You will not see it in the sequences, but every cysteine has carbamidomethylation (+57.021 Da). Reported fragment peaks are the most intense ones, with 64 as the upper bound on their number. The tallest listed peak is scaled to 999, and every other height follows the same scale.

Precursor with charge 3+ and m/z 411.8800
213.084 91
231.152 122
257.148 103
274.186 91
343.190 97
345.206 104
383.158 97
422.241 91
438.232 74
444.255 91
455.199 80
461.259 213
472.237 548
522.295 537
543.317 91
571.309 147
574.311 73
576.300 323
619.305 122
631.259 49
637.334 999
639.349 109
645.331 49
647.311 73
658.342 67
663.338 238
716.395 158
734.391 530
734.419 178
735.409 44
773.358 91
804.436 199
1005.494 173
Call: RWEVSDVQSK
Certainty: 99%
PTMs: none
Precursor error: +2.6 ppm
Matched intensity: 29%
Backbone bonds with an ion: 5 of 9
From protein: Cytochrome b-c1 complex subunit 2, mitochondrial (uqcrc2.L, Q6DE33)
Protein positions: 146-155
Protein's organism: Xenopus laevis
Observed mass: 1232.618 Da
Order not shown by the fragments: R1-W2, V7-K10
Peak annotations: b2 (343.19) | y4-NH3 (444.26) | b3-NH3 (455.20) | b3 (472.24) | b4 (571.31) | y5 (576.30) | y6-H2O (645.33) | b5 (658.34) | y6 (663.34) | b6 (773.36)

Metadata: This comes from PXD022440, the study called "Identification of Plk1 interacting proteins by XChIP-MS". The sample is from Xenopus laevis. The study asks which chromatin-bound and nuclear proteins interact with Polo-like kinase 1 during unperturbed DNA replication in Xenopus egg extracts. Sperm nuclei replicated in extract for 15 or 60 minutes were cross-linked, their chromatin was sheared, and it was immunoprecipitated with anti-Plk1 or pre-immune control serum before shotgun proteomics. Sample conditions: material: chromatin immunoprecipitate from sperm nuclei replicated in egg extract; extract: formaldehyde cross-linked chromatin immunoprecipitation, in-gel tryptic digest. Protease for the digest: trypsin. Spectra from TripleTOF 4600.